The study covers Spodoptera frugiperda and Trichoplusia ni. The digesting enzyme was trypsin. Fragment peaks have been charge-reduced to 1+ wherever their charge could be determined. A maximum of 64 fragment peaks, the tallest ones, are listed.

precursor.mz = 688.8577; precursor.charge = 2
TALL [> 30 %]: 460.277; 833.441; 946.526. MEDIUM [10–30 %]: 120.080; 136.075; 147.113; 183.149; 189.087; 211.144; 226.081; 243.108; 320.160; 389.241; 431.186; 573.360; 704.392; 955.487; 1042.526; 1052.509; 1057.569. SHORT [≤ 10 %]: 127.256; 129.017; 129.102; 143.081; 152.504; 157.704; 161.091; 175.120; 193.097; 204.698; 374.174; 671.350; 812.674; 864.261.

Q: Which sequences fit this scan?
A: TSNQLEMLALEK
Conf.: almost certain
Alternatives: nothing close

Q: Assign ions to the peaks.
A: 129.102 y1-H2O, 147.113 y1, 161.091 a2, 189.087 b2, 243.108 NQ internal, 374.174 LEM internal, 389.241 y3, 431.186 b4, 460.277 y4, 573.360 y5, 704.392 y6, 833.441 y7, 946.526 y8, 1057.569 y9-NH3

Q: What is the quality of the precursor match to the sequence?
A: Theory gives m/z 688.8581; the error is then -0.6 ppm.

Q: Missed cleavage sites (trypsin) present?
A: No missed sites.